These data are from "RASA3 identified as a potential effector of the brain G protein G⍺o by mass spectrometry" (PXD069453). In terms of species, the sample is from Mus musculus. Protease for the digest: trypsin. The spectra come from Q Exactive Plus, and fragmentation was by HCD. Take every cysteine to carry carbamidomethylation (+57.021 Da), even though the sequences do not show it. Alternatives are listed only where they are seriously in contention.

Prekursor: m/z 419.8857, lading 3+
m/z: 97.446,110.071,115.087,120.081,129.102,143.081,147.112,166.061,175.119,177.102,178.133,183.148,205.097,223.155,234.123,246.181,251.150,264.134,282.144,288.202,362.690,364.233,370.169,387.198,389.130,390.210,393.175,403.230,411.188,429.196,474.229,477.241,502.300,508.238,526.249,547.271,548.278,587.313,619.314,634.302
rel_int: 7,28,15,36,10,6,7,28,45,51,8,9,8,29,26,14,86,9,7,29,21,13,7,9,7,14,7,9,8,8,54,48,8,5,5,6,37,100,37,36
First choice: [+42.0106]-EKEPIAASTNR 75%; EK[+42.0106]EPIAASTNR 5%; another sequence or form 20%
These differ only in where the modification sits.
Protein's organism: Mus musculus
Observed mass: 1256.635 Da
Peaks accounted for (top candidate):
175.12  y1
282.14  b2-H2O
390.21  y3
411.19  b3-H2O
429.20  b3
477.24  y4
508.24  b4-H2O
526.25  b4
548.28  y5
619.31  y6